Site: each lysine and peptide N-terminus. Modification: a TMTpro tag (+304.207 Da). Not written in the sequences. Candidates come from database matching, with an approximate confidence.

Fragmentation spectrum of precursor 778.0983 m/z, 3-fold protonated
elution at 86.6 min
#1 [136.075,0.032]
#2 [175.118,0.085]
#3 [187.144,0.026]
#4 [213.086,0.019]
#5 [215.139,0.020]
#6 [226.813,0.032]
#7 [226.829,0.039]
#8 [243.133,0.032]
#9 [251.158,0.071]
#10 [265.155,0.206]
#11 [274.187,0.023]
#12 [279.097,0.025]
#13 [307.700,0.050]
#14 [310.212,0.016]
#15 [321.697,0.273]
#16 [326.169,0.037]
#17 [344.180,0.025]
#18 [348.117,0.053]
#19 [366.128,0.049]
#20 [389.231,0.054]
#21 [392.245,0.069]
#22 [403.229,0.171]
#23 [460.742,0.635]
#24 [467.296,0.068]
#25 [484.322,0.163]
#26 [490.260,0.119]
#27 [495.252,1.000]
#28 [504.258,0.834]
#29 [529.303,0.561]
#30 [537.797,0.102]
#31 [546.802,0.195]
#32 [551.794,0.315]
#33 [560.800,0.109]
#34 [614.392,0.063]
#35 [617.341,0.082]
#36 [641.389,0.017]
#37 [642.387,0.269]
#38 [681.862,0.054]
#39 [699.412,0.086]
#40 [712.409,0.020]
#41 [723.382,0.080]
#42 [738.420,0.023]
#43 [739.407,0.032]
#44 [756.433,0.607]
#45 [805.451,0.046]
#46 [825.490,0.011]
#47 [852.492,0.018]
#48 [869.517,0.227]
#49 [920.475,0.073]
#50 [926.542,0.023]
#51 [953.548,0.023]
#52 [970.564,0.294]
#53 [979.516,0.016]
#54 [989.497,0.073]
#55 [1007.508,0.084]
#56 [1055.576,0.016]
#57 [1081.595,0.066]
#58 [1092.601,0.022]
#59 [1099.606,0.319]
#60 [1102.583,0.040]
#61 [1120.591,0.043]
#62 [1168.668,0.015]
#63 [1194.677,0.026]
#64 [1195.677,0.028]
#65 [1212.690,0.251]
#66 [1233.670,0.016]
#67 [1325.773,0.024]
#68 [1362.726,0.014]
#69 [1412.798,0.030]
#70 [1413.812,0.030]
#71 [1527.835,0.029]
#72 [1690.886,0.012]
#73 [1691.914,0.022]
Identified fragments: y1 +R at 175.118, y2 +V at 274.187, y4 +PI at 484.322, y6 +NT at 699.412, y7 +G at 756.433, y8 +I at 869.517, y9 +T at 970.564, y10 +E at 1099.606, y11 +L at 1212.690, y12 +I at 1325.773, y13 +S at 1412.798, y14 +D at 1527.835, y15 +Y at 1690.886, b1 +S at 392.245, b2 +H at 529.303, b2^2+ at 265.155, b3 +I at 642.387, b3^2+ at 321.697, b4 +Y at 805.451, b4^2+ at 403.229, b5 +D at 920.475, b5^2+ at 460.742, b6 +S at 1007.508, b6^2+ at 504.258, b7 +I at 1120.591, b7^2+ at 560.800, b8 +L at 1233.670, b8^2+ at 617.341, b9 +E at 1362.726, b9^2+ at 681.862, y4-NH3 at 467.296, y7-H2O at 738.420, y7-NH3 at 739.407, y8-NH3 at 852.492, y10-H2O at 1081.595, y11-H2O at 1194.677, b6-H2O at 989.497, b6-H2O^2+ at 495.252, b7-H2O at 1102.583, b7-H2O^2+ at 551.794, b10-H2O^2+ at 723.382, a3 at 614.392, a6 at 979.516, a7 at 1092.601, TI-CO internal at 187.144, TI internal at 215.139, LE internal at 243.133, YD internal at 279.097, PIV internal at 310.212, LET-H2O internal at 326.169, LET internal at 344.180, YDS-H2O internal at 348.117, YDS internal at 366.128, imm. Y at 136.075, y11-H2O isotope at 1195.677, y13 isotope at 1413.812
First choice: SHIYDSILETIGNTPIVR (0.99)
Molecular formula: C98[13C]7H171N25[15N]2O32 | Precursor error: -1.2 ppm | Cleavages seen: 15 of 17 | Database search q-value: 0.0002 | Protein: Cystathionine beta-synthase (Bd3796, Q6MGX3) | Protein positions: 2-19 | Precursor neutral mass: 2331.273 Da

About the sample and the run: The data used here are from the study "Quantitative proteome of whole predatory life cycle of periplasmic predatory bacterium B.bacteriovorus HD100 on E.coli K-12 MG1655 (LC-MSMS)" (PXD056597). The analysed material came from Bdellovibrio bacteriovorus HD100. Digested with trypsin. The mass spectrometer was Orbitrap Fusion Lumos.